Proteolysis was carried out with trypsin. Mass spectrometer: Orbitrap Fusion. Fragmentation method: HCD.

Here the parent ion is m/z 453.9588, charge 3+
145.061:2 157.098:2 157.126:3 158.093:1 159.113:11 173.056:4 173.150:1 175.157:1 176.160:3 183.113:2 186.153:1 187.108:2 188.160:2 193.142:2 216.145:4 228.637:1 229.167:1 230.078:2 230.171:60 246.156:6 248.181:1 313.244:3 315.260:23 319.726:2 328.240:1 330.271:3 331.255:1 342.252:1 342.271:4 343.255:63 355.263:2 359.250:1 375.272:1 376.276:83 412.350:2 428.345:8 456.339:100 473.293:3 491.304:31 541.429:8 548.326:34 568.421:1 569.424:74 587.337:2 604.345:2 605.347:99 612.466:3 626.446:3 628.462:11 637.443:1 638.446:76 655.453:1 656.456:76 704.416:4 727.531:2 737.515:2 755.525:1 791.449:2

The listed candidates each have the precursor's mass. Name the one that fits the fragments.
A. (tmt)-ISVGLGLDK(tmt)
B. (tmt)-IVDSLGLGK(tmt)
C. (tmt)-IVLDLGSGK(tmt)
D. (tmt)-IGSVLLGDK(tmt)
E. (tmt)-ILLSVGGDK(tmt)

Candidate E. Tally of matched b and y ions: 4 for A, 2 for B, 2 for C, 5 for D and 12 for E.

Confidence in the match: confident, 99%
Explained peaks: 145.061 [internal-GD-CO]; 157.098 [internal-VG]; 159.113 [internal-SV-CO]; 173.056 [internal-GD]; 187.108 [internal-SV]; 230.078 [internal-GGD]; 230.171 [intact tag]; 246.156 [y(2)++]; 315.260 [a(1)]; 343.255 [b(1)]; 359.250 [y(1)-NH3]; 376.276 [y(1)]; 428.345 [a(2)]; 456.339 [b(2)]; 473.293 [y(2)-H2O]; 491.304 [y(2)]; 541.429 [a(3)]; 548.326 [y(3)]; 569.424 [b(3)]; 587.337 [y(4)-H2O]; 605.347 [y(4)]; 628.462 [a(4)]; 638.446 [b(4)-H2O]; 656.456 [b(4)]; 704.416 [y(5)]; 727.531 [a(5)]; 737.515 [b(5)-H2O]; 755.525 [b(5)]; 791.449 [y(6)]